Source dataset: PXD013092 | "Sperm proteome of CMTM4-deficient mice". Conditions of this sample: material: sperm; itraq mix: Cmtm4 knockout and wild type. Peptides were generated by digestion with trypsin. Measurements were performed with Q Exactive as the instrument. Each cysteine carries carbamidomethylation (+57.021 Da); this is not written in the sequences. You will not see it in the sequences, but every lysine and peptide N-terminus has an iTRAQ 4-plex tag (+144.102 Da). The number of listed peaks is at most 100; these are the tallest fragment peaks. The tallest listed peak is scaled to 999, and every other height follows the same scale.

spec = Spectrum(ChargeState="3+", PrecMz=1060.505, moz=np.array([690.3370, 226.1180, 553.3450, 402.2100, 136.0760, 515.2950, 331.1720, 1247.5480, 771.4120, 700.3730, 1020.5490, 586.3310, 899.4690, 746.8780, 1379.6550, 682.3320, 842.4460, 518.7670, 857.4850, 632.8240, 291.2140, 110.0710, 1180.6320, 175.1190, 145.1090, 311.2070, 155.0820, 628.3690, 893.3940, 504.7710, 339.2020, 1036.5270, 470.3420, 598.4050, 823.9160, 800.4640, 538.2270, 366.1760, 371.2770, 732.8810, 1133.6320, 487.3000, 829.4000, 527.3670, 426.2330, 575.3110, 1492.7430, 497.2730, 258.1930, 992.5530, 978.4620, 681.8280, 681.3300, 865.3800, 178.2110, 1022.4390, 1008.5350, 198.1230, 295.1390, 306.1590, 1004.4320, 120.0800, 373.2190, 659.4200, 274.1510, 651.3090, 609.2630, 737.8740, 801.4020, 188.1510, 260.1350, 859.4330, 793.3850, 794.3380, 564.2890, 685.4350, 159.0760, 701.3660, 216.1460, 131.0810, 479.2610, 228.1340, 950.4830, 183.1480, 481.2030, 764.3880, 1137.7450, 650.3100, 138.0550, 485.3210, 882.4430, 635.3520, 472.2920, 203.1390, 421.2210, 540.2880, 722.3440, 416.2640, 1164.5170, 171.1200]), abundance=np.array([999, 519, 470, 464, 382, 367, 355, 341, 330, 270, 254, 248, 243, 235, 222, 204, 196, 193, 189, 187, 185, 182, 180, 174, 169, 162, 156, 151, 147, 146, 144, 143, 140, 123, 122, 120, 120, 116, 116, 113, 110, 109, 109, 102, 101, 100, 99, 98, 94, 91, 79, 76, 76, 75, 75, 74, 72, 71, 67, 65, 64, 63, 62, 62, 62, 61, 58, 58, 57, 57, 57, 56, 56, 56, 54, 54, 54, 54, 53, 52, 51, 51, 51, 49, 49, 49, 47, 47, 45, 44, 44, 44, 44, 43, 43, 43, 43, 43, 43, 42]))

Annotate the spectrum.
175.1190 = y1, 306.1590 = y2, 650.3100 = y5, 893.3940 = y8, 1022.4390 = y9, 1247.5480 = y11, 258.1930 = b1, 371.2770 = b2, 470.3420 = b3, 527.3670 = b4, 598.4050 = b5, 685.4350 = b6, 800.4640 = b7, 857.4850 = b8, 1020.5490 = b9, 1133.6320 = b10, 1004.4320 = y9-H2O, 992.5530 = a9, 228.1340 = VGA internal, 136.0760 = immonium Y, 145.1090 = cleaved tag

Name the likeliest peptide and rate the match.
LLVGASDGYLYMYNLDPQEGGECALMR
Match confidence: high

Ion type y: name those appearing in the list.
y1, y2, y5, y8, y9 and y11.

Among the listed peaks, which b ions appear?
b1, b2, b3, b4, b5, b6, b7, b8, b9 and b10.

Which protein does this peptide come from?
WD repeat domain phosphoinositide-interacting protein 2 (Wipi2, Q80W47), residues 327 to 353.

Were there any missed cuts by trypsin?
None were missed.